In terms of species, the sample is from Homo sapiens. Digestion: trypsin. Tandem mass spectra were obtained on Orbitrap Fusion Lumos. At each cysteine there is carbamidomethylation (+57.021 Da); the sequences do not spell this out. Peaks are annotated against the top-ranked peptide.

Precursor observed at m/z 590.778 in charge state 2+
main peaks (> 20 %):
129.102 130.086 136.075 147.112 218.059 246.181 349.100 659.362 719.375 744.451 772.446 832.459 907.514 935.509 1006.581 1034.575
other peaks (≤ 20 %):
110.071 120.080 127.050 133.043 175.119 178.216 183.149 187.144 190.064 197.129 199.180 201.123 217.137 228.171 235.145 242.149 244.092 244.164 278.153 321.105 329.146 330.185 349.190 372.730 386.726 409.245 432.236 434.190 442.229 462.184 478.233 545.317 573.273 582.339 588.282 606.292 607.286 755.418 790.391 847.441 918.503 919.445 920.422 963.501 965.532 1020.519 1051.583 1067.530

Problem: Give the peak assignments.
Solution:
129.102	y1-H2O
130.086	y1-NH3
133.043	a1
147.112	y1
190.064	a2
218.059	b2
278.153	y2
321.105	a3
329.146	int(QEA)
349.100	b3
349.190	y3
434.190	a4
442.229	int(LQEA)
462.184	b4
478.233	y4
588.282	y5-H2O
606.292	y5
719.375	y6
832.459	y7
963.501	y8
1020.519	y9

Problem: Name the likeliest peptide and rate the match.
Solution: CGMILQEAMK (99%)
Likely also present: RFQINIYVK/2 at m/z 590.84, with y2 246.181, y3 409.245, b3 432.236, b4 545.317, b5 659.362, b6 772.446, b7 935.509, b8 1034.575